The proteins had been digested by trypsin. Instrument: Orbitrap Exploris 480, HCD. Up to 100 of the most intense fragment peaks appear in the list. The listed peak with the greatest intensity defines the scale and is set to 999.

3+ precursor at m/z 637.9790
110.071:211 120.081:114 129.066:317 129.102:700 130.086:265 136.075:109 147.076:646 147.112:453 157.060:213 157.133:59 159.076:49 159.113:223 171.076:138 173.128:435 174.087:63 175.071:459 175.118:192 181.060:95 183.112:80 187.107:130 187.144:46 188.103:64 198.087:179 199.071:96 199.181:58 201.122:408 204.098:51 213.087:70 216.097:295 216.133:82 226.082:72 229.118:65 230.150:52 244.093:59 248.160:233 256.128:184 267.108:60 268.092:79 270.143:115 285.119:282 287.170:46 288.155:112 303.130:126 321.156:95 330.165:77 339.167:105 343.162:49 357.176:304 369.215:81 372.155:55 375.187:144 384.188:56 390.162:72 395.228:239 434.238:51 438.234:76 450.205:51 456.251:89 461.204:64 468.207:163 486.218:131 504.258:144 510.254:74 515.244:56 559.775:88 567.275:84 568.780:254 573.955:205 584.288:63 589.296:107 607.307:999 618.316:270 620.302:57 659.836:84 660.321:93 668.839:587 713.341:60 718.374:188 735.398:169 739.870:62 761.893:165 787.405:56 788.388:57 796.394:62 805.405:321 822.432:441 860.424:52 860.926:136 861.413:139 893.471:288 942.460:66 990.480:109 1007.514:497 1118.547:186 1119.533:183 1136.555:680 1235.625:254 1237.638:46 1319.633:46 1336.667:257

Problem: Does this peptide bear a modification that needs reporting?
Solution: No modifications to list.

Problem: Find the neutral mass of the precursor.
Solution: The calculation (m/z − 1.00728) × 3 returns 1910.915 Da.

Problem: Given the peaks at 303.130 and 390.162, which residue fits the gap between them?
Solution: Between the peaks lies a gap of 87.032, matching serine (S), for which the residue mass is 87.032.

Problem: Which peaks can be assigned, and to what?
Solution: 147.112 = y_1; 248.160 = y_2; 395.228 = y_3; 510.254 = y_4; 607.307 = y_5; 735.398 = y_6; 822.432 = y_7; 893.471 = y_8; 1007.514 = y_9; 504.258 = y_9 2+; 1136.555 = y_10; 568.780 = y_10 2+; 1235.625 = y_11; 618.316 = y_11 2+; 1336.667 = y_12; 668.839 = y_12 2+; 718.374 = y_13 2+; 761.893 = y_14 2+; 805.405 = y_15 2+; 175.071 = b_2; 303.130 = b_3; 390.162 = b_4; 129.102 = y_1-H2O; 130.086 = y_1-NH3; 230.150 = y_2-H2O; 589.296 = y_5-H2O; 438.234 = y_8-H2O 2+; 990.480 = y_9-NH3; 1118.547 = y_10-H2O; 1119.533 = y_10-NH3; 559.775 = y_10-H2O 2+; 1319.633 = y_12-NH3; 659.836 = y_12-H2O 2+; 660.321 = y_12-NH3 2+; 796.394 = y_15-H2O 2+; 860.424 = y_16-H2O 2+; 860.926 = y_16-NH3 2+; 157.060 = b_2-H2O; 285.119 = b_3-H2O; 147.076 = a_2; 159.076 = int. AS; 159.113 = int. SV-CO; 173.128 = int. VT-CO; 183.112 = int. VT-H2O; 187.107 = int. SV; 188.103 = int. SQ-CO; 198.087 = int. SQ-H2O; 201.122 = int. VT; 213.087 = int. PD; 216.097 = int. SQ; 216.133 = int. SK; 226.082 = int. EN-H2O; 229.118 = int. VE; 244.093 = int. EN; 270.143 = int. SVT-H2O; 287.170 = int. ASK; 288.155 = int. SVT; 330.165 = int. TVE; 343.162 = int. VEN; 375.187 = int. SSVT; 461.204 = int. PDFT; 120.081 = imm(F)

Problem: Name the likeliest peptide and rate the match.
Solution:
1. SSQSSVTVENASKPDFTK (confidence 99%)